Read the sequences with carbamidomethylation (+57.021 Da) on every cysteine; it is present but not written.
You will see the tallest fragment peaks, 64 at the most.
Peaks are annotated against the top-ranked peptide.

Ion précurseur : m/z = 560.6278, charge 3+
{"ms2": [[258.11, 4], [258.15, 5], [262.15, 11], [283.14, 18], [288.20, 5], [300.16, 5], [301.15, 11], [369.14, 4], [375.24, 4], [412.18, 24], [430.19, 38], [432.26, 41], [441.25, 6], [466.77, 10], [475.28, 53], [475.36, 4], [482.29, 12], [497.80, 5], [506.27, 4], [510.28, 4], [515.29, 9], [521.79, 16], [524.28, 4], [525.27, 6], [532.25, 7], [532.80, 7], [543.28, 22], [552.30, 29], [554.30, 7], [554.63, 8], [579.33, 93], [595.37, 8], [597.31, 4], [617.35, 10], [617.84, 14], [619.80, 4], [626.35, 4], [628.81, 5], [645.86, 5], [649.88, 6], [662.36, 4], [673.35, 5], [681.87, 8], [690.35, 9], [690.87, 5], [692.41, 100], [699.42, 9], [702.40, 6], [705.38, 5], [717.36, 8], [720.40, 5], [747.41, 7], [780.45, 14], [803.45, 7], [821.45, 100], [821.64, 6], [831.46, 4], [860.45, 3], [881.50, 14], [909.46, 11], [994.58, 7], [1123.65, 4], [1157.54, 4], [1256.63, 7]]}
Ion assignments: [(288.20, "y2"), (300.16, "b3"), (432.26, "y8-H2O++"), (441.25, "y8++"), (482.29, "y4"), (497.80, "y9++"), (554.63, "parent-H2O+++"), (595.37, "y5"), (617.35, "y11-H2O++"), (617.84, "y11-NH3++"), (626.35, "y11++"), (681.87, "y12-H2O++"), (690.87, "y12++"), (747.41, "y13++"), (780.45, "y7"), (881.50, "y8"), (994.58, "y9"), (1123.65, "y10")]
Suggested sequence: DALEQELTGQIGHLR
How sure: 0.90
Modified residues: none | Chemical formula: C71H118N22O25 | Theoretical neutral mass: 1678.8638 Da | Precursor mass error: -1.4 ppm | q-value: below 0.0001 | From protein: Adventurous-gliding motility protein Z (aglZ, Q1D823) | Position in protein: 839-853 | Order taken from the database: D1-A2, G9-Q10, G12-H13, L14-R15

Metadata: Derived from Myxococcus xanthus. Sample details: material: cells; treatment: biotin 100 µM and cephalexin 35 µg/ml; time: 4 h; medium: 1% CTT liquid medium; extract: streptavidin enrichment of biotinylated proteins, on-bead tryptic digest. The digesting enzyme was trypsin. Instrument: Orbitrap Exploris 480, HCD.